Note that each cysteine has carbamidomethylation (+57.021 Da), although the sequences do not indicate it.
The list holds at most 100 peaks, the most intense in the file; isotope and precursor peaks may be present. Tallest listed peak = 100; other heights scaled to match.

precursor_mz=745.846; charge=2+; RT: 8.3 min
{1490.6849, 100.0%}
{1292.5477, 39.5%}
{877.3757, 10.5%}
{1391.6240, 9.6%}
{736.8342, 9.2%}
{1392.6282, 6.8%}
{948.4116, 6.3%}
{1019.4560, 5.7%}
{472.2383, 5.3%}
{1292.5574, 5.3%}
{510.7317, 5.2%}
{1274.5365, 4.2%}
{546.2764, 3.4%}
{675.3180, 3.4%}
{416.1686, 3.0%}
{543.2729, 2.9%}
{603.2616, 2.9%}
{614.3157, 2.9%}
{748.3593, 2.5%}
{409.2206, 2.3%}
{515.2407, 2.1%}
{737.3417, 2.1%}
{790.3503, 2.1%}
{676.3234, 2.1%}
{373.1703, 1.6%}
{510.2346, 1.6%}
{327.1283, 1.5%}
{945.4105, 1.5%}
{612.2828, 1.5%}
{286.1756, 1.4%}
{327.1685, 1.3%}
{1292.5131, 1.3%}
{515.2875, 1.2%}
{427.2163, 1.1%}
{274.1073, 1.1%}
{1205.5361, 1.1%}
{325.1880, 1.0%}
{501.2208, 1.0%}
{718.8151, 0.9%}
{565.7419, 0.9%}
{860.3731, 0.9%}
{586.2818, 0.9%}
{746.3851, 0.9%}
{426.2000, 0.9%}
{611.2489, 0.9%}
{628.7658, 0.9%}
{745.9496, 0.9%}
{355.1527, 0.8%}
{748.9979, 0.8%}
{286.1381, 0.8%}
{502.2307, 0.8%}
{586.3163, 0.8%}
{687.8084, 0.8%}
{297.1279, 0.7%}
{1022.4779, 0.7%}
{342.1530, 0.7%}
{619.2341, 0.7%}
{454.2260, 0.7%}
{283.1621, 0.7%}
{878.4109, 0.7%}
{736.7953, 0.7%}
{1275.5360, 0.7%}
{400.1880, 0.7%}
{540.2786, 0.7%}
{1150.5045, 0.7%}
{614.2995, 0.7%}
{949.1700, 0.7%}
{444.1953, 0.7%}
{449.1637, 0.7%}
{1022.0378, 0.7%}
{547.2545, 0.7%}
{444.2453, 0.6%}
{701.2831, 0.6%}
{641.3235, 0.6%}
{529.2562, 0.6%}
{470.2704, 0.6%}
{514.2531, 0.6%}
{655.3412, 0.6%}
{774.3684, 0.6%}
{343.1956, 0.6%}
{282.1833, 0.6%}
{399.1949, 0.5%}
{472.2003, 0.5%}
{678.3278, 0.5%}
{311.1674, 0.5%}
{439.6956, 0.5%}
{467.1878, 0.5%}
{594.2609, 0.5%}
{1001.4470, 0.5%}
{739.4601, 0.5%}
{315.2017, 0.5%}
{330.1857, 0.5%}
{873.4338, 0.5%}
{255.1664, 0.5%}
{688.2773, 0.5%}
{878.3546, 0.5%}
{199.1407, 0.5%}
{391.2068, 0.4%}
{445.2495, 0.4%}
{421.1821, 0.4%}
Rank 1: VVSGEAASDEHFSR
How sure: very strong, 99%
Other contenders: none found
Mods: none
Chemical formula: C62H95N19O24
Theoretical neutral mass: 1489.6797 Da
Intensity explained: 80%
Bonds covered: 11 of 13
From protein: Putative 2-hydroxyacid dehydrogenase YGL185C (YGL185C, P53100)
Neutral mass: 1489.677 Da
Order not fixed by the main ion series: F12-R14
Interpreted peaks: 1490.68 [p]; 1292.55 [y12]; 877.38 [y7]; 1391.62 [y13]; 736.83 [p-H2O++]; 1392.63 [y13 M+1]; 948.41 [y8]; 1019.46 [y9]; 472.24 [b5]; 1274.54 [y12-H2O]; 546.28 [y4]; 675.32 [y5]; 543.27 [b6]; 603.26 [y11++]; 614.32 [b7]; 409.22 [y3]; 737.34 [p-H2O++ M+1]; 790.35 [y6]; 676.32 [y5 M+1]; 373.17 [int VSGE]; 510.23 [y9++]; 945.41 [b10]; 286.18 [b3]; 1205.54 [y11]; 325.19 [b4-H2O]; 501.22 [y9-H2O++]; 565.74 [y10-H2O++]; 586.32 [a7]; 687.81 [y13-NH3++]; 454.23 [b5-H2O]; 1275.54 [y12-H2O M+1]; 444.25 [a5]; 529.26 [y4-NH3]; 343.20 [b4]; 594.26 [y11-H2O++]; 1001.45 [y9-H2O]; 315.20 [a4]; 199.14 [b2]; 391.21 [y3-H2O]

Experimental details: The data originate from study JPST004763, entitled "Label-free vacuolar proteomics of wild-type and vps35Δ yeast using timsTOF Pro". The sample was taken from Saccharomyces cerevisiae. Sample details: strain: BY4741; material: isolated vacuoles; genotype: vps35 deletion; time: stationary phase. The enzyme used for digestion was trypsin. Measured on timsTOF Pro.